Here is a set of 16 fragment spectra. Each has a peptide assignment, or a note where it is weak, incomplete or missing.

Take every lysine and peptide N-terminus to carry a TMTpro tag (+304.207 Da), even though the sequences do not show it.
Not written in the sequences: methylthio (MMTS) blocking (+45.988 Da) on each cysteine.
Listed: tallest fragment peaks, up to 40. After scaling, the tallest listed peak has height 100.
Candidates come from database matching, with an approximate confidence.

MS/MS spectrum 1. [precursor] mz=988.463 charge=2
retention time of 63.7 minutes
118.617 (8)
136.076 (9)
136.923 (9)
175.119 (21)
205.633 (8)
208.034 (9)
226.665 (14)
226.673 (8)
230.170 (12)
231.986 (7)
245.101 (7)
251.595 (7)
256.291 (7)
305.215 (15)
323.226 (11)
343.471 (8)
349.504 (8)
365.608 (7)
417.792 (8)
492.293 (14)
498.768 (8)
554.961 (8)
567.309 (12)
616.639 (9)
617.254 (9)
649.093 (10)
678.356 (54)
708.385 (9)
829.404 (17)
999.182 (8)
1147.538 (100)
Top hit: FDFDPQEDGELGFR (85%)
Mods: only the fixed ones
Measured neutral mass: 1974.911 Da
Specificity: one end was not made by the enzyme
What each peak is: y1 175.119; y4 492.293; y6 678.356; y10 1147.538; b2 567.309; b4 829.404; whole tag 305.215

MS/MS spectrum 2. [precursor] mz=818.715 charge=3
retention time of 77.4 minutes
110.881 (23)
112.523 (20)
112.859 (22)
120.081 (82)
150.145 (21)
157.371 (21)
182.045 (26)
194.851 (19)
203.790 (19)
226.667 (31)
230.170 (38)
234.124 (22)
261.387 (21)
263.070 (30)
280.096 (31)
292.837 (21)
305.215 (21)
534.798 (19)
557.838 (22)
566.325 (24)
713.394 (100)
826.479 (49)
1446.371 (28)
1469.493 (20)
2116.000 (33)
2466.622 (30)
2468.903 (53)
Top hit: GFGFITFEDEQSVDQAVNM(ox) (60%)
Measured neutral mass: 2453.123 Da
What each peak is: y2 280.096; b3 566.325; b4 713.394; b5 826.479; y2-17 263.070; imm F 120.081; whole tag 305.215

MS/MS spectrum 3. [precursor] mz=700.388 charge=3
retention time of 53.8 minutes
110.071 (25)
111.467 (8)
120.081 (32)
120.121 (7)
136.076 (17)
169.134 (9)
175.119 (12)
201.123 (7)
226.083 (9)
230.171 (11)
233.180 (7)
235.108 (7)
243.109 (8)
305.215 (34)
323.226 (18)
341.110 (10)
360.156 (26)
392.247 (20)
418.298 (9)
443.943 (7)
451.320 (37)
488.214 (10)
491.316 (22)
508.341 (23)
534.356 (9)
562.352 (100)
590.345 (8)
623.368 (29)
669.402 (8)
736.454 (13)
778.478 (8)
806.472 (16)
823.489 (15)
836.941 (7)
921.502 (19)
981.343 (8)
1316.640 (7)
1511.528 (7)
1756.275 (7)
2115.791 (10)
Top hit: SVAPFDQNLSIDGK (99%)
Mods: only the fixed ones
Measured neutral mass: 2098.142 Da
Specificity: one end was not made by the enzyme
What each peak is: y1 451.320; y2 508.341; y3 623.368; y4 736.454; y5 823.489; b1 392.247; b2 491.316; b3 562.352; b5 806.472; b6 921.502; a3 534.356; a5 778.478; int. LS 201.123; int. QN 243.109; int. PFD 360.156; int. PFDQ 488.214; imm F 120.081; whole tag 305.215

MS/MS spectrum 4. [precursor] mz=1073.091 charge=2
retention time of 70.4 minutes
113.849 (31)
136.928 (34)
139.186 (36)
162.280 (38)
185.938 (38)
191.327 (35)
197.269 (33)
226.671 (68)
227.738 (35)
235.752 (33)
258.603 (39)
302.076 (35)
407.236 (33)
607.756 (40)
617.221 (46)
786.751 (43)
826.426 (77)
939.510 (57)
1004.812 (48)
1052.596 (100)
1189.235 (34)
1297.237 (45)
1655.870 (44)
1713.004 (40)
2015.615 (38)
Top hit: TYQELLVNQNPIAQPL (40%)
Measured neutral mass: 2144.167 Da
What each peak is: b4 826.426; b5 939.510; b6 1052.596

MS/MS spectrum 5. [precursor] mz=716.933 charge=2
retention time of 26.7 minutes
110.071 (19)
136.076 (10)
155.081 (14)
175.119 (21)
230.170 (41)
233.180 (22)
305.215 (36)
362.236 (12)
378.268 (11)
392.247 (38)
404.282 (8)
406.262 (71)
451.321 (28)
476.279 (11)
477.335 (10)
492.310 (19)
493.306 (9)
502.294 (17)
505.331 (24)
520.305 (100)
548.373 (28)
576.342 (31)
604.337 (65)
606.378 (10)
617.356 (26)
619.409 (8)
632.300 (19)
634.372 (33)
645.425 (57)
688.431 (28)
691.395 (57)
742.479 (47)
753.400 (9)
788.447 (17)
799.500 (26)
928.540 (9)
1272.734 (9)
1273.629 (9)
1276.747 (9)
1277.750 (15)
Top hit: TVEGPPPK (99%)
Mods: only the fixed ones
Measured neutral mass: 1431.851 Da
Specificity: one end was not made by the enzyme
What each peak is: y1 451.321; y2 548.373; y3 645.425; y4 742.479; y5 799.500; y6 928.540; b1 406.262; b2 505.331; b3 634.372; b4 691.395; b5 788.447; a1 378.268; a2 477.335; a3 606.378; int. GP 155.081; whole tag 305.215

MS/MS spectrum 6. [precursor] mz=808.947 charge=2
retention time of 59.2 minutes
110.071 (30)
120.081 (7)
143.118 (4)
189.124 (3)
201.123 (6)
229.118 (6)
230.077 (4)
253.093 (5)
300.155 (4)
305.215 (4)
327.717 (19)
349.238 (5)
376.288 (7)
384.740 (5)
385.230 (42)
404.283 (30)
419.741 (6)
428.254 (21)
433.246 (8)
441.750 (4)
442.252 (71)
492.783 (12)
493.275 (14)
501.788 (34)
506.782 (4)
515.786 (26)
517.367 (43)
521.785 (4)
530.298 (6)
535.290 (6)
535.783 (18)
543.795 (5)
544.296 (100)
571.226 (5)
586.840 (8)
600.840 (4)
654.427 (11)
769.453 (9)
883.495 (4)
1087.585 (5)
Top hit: VIHDNFGIVEGL (99%)
Mods: only the fixed ones
Measured neutral mass: 1615.879 Da
Specificity: one end was not made by the enzyme
What each peak is: y2 189.124; b1 404.283; b2 517.367; b3 654.427; b4 769.453; b5 883.495; b6^2+ 515.786; b7 1087.585; b7^2+ 544.296; b8^2+ 600.840; y3-18 300.155; b6-18^2+ 506.782; b7-18^2+ 535.290; b7-17^2+ 535.783; a1 376.288; int. VE-28 201.123; int. VE 229.118; int. DN 230.077; int. HD 253.093; imm H 110.071; imm F 120.081; whole tag 305.215

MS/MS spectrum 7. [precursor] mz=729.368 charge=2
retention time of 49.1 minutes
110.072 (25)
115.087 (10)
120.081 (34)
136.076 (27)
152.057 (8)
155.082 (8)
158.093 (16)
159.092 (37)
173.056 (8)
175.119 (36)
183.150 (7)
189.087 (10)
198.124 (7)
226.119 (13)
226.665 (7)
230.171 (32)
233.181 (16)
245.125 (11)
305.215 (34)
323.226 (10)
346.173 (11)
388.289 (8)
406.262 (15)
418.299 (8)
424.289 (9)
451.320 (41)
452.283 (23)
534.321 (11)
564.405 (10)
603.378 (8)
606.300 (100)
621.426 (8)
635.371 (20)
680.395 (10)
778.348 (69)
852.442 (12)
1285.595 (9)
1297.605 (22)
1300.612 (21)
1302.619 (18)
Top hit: FLDGDGWTSR (65%)
Measured neutral mass: 1456.721 Da
What each peak is: y1 175.119; y5 606.300; y7 778.348; b1 452.283; b3 680.395; b5 852.442; y1-17 158.093; y2-17 245.125; y3-17 346.173; a1 424.289; int. DG 173.056; int. TS 189.087; imm F 120.081; imm W 159.092; whole tag 305.215

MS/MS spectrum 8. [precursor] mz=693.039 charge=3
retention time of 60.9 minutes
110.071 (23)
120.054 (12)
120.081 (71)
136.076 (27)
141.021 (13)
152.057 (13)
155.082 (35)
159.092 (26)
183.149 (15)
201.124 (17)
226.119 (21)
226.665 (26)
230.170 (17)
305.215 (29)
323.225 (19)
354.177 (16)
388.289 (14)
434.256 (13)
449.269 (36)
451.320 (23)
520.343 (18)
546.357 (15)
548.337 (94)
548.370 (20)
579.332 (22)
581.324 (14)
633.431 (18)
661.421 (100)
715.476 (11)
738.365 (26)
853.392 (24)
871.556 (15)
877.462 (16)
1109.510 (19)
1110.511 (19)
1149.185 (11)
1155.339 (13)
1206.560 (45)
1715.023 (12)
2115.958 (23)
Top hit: GSVLPLPGAQDTVTCIR (90%)
Mods: only the fixed ones
Measured neutral mass: 2076.095 Da
Specificity: one end was not made by the enzyme
What each peak is: y6 738.365; y7 853.392; y10 1109.510; y11 1206.560; b2 449.269; b3 548.337; b4 661.421; b6 871.556; a3 520.343; int. PGA 226.119; int. PGAQ 354.177; whole tag 305.215; y10 13C 1110.511

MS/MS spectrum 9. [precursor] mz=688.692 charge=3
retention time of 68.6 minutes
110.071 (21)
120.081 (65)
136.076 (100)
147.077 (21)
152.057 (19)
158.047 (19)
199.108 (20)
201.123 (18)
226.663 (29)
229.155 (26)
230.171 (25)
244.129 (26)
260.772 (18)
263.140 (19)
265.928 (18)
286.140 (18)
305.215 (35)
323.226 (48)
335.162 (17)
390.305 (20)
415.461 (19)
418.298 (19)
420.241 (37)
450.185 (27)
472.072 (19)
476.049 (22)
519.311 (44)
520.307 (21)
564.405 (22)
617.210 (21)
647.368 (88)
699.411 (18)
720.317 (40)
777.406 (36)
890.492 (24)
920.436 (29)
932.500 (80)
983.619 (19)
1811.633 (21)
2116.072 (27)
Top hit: DVQIGDIVTVGECRPL (90%)
Mods: only the fixed ones
Measured neutral mass: 2063.054 Da
Specificity: one end was not made by the enzyme
What each peak is: y2 229.155; y6 720.317; y8 920.436; b1 420.241; b2 519.311; b3 647.368; b6 932.500; int. IGD 286.140; whole tag 305.215

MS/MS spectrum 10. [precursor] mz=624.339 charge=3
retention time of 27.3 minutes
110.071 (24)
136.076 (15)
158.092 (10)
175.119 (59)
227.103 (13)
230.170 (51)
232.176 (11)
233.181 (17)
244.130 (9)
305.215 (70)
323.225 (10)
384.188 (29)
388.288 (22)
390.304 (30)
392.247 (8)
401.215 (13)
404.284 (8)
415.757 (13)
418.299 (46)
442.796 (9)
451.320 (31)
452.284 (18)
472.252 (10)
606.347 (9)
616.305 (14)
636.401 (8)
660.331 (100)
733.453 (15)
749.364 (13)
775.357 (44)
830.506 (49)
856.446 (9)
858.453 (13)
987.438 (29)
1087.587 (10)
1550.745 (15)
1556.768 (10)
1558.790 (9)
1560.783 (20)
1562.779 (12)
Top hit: FKPDDGTTPER (99%)
Mods: only the fixed ones
Measured neutral mass: 1869.995 Da
Specificity: one end was not made by the enzyme
What each peak is: y1 175.119; y3 401.215; y6 660.331; y7 775.357; y9 987.438; b1 452.284; b2^2+ 442.796; b5^2+ 606.347; y1-17 158.092; y3-17 384.188; whole tag 305.215

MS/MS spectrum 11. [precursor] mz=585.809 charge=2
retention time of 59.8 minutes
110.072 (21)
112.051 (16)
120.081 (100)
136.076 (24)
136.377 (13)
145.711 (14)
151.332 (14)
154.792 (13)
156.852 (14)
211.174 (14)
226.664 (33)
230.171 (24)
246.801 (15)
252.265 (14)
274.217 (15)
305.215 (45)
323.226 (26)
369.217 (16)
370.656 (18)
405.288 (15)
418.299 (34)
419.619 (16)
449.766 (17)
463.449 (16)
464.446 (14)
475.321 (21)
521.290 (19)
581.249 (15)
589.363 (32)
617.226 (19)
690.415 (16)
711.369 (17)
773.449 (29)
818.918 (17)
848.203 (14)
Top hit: LGNTTVIC (90%)
Mods: only the fixed ones
Measured neutral mass: 1169.603 Da
Specificity: one end was not made by the enzyme
What each peak is: b1 418.299; b2 475.321; b3 589.363; b4 690.415; b5-18 773.449; whole tag 305.215

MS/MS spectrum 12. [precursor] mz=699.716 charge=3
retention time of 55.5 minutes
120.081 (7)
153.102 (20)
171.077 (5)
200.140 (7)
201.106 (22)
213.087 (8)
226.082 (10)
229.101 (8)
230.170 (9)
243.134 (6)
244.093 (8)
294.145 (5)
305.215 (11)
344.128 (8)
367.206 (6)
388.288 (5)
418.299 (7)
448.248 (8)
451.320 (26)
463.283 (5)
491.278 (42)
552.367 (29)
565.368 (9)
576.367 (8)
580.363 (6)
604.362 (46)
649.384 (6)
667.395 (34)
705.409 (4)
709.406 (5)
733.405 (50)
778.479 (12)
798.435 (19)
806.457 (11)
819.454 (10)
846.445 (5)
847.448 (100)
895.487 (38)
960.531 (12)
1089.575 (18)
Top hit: GEIENIELPMDTK (99%)
Mods: only the fixed ones
Measured neutral mass: 2096.126 Da
Specificity: one end was not made by the enzyme
What each peak is: y1 451.320; y2 552.367; y3 667.395; y4 798.435; y5 895.487; y5^2+ 448.248; b2 491.278; b3 604.362; b4 733.405; b5 847.448; b6 960.531; b7 1089.575; y3-18 649.384; a2 463.283; a3 576.367; a4 705.409; a5 819.454; int. PM-28 201.106; int. EN-18 226.082; int. PM 229.101; int. EI 243.134; int. EN 244.093; int. PMD 344.128; whole tag 305.215

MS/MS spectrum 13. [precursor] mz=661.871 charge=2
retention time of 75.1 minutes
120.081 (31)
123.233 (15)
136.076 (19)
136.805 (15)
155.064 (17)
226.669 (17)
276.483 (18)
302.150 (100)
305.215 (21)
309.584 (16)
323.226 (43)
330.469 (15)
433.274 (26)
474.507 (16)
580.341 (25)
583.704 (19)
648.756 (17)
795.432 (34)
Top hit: QFNTLIPW (98%)
Mods: only the fixed ones
Measured neutral mass: 1321.727 Da
Specificity: one end was not made by the enzyme
What each peak is: y2 302.150; b1 433.274; b2 580.341; b4 795.432; imm F 120.081; whole tag 305.215

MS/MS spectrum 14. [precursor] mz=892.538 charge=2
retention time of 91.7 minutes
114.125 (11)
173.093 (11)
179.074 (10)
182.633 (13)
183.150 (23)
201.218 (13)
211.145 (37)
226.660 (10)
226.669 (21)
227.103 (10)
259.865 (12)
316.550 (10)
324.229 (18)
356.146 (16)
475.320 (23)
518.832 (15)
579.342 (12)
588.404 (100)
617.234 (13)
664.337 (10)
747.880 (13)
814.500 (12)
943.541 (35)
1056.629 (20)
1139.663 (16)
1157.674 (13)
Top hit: GLLPEELTPLILAT (90%)
Mods: only the fixed ones
Measured neutral mass: 1783.061 Da
Specificity: one end was not made by the enzyme
What each peak is: b2 475.320; b3 588.404; b5 814.500; b6 943.541; b7 1056.629; b8 1157.674; y2-18 173.093; b8-18 1139.663; int. LP-28 183.150; int. LP 211.145; int. PE 227.103; int. LLP 324.229; int. PEE 356.146

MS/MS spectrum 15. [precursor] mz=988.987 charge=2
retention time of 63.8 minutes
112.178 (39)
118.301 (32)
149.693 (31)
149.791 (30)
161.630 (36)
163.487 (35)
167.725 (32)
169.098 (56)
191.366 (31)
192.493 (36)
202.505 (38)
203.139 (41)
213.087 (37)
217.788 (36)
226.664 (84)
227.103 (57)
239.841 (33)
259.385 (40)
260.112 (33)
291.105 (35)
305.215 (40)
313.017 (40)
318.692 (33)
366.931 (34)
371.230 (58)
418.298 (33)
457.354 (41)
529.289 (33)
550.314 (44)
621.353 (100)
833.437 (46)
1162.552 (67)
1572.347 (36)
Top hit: SASAPDVDDPEAFPALA (85%)
Mods: only the fixed ones
Measured neutral mass: 1975.959 Da
Specificity: one end was not made by the enzyme
What each peak is: y2 203.139; y4 371.230; b3 550.314; b4 621.353; b6 833.437; b9 1162.552; whole tag 305.215

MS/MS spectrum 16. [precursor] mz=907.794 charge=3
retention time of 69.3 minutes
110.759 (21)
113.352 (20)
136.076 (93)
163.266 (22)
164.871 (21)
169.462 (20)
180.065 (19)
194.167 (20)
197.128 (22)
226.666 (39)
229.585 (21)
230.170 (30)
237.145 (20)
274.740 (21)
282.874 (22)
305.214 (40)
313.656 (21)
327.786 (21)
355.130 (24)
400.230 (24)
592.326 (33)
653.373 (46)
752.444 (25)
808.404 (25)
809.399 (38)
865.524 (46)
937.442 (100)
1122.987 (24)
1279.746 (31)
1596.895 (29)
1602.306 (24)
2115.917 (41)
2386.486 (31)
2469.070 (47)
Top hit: SAESEEYDQVLDSVLVGPVPAGR (90%)
Mods: only the fixed ones
Measured neutral mass: 2720.360 Da
Specificity: one end was not made by the enzyme
What each peak is: y4 400.230; y7 653.373; y8 752.444; y9 865.524; y13 1279.746; b3 592.326; b5 808.404; b6 937.442; imm Y 136.076; whole tag 305.214

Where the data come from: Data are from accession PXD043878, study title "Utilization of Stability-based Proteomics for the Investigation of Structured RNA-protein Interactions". The sample originates from Homo sapiens. Sample conditions: strain: LNCaP; material: nuclear lysate. Cleaved with trypsin. Acquired on Orbitrap Exploris 480 with HCD.